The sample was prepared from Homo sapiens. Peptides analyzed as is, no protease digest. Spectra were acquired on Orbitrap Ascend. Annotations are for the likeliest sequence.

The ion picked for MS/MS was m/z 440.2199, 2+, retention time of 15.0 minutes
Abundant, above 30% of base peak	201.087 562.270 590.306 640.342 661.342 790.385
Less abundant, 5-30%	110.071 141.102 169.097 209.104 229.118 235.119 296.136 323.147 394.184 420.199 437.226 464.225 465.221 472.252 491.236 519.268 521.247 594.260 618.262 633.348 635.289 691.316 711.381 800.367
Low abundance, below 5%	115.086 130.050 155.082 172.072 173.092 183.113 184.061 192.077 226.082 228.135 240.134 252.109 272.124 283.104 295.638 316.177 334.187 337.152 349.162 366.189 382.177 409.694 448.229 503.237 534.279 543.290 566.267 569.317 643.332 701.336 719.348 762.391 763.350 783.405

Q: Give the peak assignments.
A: [(334.187, "b3"), (448.229, "b5"), (519.268, "b6"), (590.306, "b7"), (661.342, "b8"), (790.385, "b9"), (201.087, "y2-H2O"), (272.124, "y3-H2O"), (316.177, "b3-H2O"), (643.332, "b8-H2O"), (633.348, "a8"), (762.391, "a9"), (235.119, "internal PH"), (252.109, "internal HGG"), (323.147, "internal HGGA"), (349.162, "internal PHGG"), (420.199, "internal PHGGA"), (491.236, "internal PHGGAA"), (110.071, "Imm-H")]

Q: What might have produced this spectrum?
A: VPHGGAAAEA - 99%
Apparently also in the isolation window: AHSPAGNQV (2+), giving b2 209.104, b3 296.136, b5 464.225, b6 521.247, b7 635.289, b8 763.350